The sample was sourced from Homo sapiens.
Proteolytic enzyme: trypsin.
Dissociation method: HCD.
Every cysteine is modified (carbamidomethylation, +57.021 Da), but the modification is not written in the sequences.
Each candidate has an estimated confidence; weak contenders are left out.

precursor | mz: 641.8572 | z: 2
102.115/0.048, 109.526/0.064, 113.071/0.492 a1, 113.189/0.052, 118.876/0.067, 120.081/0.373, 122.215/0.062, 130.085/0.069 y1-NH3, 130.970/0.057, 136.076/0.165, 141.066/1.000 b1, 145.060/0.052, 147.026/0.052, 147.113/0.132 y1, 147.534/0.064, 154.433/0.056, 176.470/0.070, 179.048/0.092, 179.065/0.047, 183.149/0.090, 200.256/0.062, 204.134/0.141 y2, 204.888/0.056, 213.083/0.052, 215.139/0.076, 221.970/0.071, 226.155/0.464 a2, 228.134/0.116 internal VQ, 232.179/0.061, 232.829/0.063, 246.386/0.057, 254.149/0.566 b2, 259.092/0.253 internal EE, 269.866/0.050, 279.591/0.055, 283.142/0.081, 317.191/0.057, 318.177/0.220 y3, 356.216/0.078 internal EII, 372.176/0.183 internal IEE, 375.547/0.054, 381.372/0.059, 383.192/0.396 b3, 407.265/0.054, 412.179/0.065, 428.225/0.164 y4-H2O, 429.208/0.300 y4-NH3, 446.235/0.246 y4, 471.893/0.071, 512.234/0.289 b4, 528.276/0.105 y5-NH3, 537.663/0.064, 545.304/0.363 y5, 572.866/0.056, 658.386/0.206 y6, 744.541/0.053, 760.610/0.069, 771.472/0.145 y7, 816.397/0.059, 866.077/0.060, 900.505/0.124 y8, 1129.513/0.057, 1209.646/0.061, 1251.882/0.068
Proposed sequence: [Carbamyl]-PIEEIIVQNGK (very strong, 99%)
Formula: C56H95N15O19
Calculated monoisotopic mass: 1281.6929 Da
Precursor mass error: +5.4 ppm
Explained intensity: 67%
Cleavages seen: 10 of 10
Protein's organism: Homo sapiens
Order not shown by the fragments: none